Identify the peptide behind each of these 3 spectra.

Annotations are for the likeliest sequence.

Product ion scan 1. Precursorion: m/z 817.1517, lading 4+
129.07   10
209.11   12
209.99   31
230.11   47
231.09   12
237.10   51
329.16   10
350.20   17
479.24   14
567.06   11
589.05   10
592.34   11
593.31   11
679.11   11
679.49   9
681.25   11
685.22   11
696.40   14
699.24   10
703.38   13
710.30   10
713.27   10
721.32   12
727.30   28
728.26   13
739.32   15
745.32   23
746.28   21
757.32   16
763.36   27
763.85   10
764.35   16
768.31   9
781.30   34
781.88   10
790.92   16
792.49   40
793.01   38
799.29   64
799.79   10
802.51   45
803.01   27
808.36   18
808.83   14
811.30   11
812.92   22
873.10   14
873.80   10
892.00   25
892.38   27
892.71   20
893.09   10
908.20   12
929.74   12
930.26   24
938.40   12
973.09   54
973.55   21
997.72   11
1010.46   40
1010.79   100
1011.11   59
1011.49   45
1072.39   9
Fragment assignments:
1072.39 y10
696.40 y13²⁺
802.51 y23³⁺
892.38 y26³⁺
973.09 y28³⁺
1010.79 y29³⁺
237.10 b2
350.20 b3
479.24 b4
592.34 b5
1011.49 b19²⁺
129.07 y1-H2O
209.11 a2
812.92 precursor-H2O⁴⁺
Best match: VHIEIGPDGRVTGEADVEFATHEEAVAAMSK
Confidence in the match: probable
Modified residues: none
Chemical formula: C140H221N39O49S
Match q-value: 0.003
Order taken from the database: V1-H2, G6-D8, G9-E18, A20-T21, H22-K31

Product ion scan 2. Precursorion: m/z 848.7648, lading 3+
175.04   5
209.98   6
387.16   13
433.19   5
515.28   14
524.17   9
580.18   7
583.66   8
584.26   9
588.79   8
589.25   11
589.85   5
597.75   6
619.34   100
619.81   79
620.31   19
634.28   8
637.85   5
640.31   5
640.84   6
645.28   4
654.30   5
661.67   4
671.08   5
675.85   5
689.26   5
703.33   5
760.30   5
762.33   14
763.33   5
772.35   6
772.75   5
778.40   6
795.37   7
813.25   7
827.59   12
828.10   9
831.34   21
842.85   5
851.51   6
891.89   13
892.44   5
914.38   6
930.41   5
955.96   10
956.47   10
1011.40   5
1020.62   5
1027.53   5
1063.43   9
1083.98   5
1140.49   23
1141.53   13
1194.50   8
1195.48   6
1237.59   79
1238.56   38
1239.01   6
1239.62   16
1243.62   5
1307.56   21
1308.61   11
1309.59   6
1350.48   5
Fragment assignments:
175.04 y1
387.16 y3
515.28 y4
914.38 y8
1140.49 y10
1237.59 y11
619.34 y11²⁺
675.85 y12²⁺
891.89 y16²⁺
956.47 y18²⁺
1083.98 y20²⁺
634.28 b5
762.33 b7
524.17 b10²⁺
1194.50 b11
597.75 b11²⁺
1307.56 b12
654.30 b12²⁺
851.51 b16²⁺
588.79 b11-H2O²⁺
645.28 b12-H2O²⁺
831.34 a8
763.33 b7 13C
1141.53 y10 13C
1195.48 b11 13C
1238.56 y11 13C
1308.61 b12 13C
Best match: TEM[+15.9949]KQGAPTSFLPPEASQLKPDR
Confidence in the match: confident
Modified residues: oxidation on M3
Chemical formula: C110H178N30O37S
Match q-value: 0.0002
Order taken from the database: T1-M3, K4-Q5, G6-A7, P8-S10, P14-E15, S17-L19, P21-D22

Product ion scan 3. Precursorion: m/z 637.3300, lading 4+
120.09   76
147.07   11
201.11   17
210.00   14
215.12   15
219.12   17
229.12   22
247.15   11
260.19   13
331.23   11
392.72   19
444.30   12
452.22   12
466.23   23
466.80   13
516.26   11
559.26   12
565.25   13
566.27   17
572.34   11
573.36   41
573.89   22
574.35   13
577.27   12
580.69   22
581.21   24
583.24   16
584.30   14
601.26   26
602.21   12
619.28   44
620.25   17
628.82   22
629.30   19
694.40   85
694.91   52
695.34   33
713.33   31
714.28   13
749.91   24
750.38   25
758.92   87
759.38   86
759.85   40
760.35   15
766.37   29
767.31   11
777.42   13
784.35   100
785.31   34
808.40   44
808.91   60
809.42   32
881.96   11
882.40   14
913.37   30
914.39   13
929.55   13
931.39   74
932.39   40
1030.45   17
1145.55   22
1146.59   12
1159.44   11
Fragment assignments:
147.07 y1
260.19 y2
331.23 y3
444.30 y4
572.34 y5
929.55 y8
1145.55 y10
573.36 y10²⁺
694.40 y12²⁺
758.92 y13²⁺
808.91 y14²⁺
882.40 y15²⁺
713.33 b7
784.35 b8
392.72 b8²⁺
931.39 b9
466.23 b9²⁺
1030.45 b10
1159.44 b11
580.69 b11²⁺
566.27 b6-H2O
766.37 b8-H2O
913.37 b9-H2O
120.09 imm F
714.28 b7 13C
767.31 b8-H2O 13C
785.31 b8 13C
914.39 b9-H2O 13C
932.39 b9 13C
1146.59 y10 13C
Best match: EGRPSGEAFVELESEEEVKLALK
Confidence in the match: confident
Modified residues: none
Chemical formula: C111H180N28O40
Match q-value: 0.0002
Order taken from the database: E1-E7, L12-E13, S14-E15, E16-V18

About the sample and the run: The sample was taken from Homo sapiens. The sample was digested using trypsin. Fragmentation was carried out by HCD, with Orbitrap Fusion Lumos as the instrument. Fragment tolerance: 0.5 m/z.